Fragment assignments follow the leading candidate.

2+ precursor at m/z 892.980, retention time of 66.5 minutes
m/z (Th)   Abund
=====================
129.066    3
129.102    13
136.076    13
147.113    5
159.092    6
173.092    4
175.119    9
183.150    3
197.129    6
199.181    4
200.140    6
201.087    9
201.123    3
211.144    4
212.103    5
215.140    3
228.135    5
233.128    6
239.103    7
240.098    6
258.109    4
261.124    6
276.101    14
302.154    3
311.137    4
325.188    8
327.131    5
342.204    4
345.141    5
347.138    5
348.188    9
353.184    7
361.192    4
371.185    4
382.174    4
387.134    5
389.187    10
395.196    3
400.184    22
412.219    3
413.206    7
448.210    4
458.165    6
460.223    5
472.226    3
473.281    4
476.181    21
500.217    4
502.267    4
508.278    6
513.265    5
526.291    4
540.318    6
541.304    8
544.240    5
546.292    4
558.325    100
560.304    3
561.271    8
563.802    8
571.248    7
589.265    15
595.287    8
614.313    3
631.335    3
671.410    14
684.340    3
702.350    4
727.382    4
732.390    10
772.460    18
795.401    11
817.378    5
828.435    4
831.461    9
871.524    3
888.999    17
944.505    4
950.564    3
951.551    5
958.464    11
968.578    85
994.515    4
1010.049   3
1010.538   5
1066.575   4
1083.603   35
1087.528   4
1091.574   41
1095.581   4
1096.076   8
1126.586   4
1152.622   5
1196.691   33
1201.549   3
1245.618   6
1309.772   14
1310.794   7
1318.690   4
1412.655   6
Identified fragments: y1 +K at 147.113, y3 +NS at 348.188, y5 +PL at 558.325, y6 +L at 671.410, y7 +T at 772.460, y8 +V at 871.524, y9 +P at 968.578, y10 +D at 1083.603, y11 +L at 1196.691, y12 +I at 1309.772, b2 +AE at 201.087, b4 +SG at 345.141, b5 +M at 476.181, b6 +I at 589.265, b7 +L at 702.350, b8 +D at 817.378, y1-H2O at 129.102, y5-H2O at 540.318, y5-NH3 at 541.304, y9-H2O at 950.564, y9-NH3 at 951.551, y10-NH3 at 1066.575, b4-H2O at 327.131, b7-H2O at 684.340, a2 at 173.092, a6 at 561.271, int(LP-CO) at 183.150, int(PV) at 197.129, int(LN-CO) at 200.140, int(VT) at 201.123, int(LP) at 211.144, int(TL) at 215.140, int(LN) at 228.135, int(SGM) at 276.101, int(GMI) at 302.154, int(PLN) at 325.188, int(ILD) at 342.204, int(SGMI) at 389.187, int(PLNS) at 412.219, int(DPVT) at 413.206
Sequence: AESGMILDPVTLPLNSK, 98%
Modified residues: none
Chemical formula: C78H133N19O26S
Calculated mass: 1783.9390 Da
Intensity explained: 57%
Backbone bonds with an ion: 12 of 16
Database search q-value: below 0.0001
Measured neutral mass: 1783.945 Da

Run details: Material from Maribacter sp. MAR_2009_72 was analysed. The study asks how particle-associated Maribacter strains degrade laminarin without a canonical polysaccharide utilization locus. Maribacter sp. MAR_2009_72 was grown on limiting casamino acids alone or with added laminarin, glucose or galactose, in triplicate cultures, and whole-cell proteomes were compared. The proteins underwent trypsin digestion. The fragmentation method was HCD, and the measurements were made on Q Exactive HF.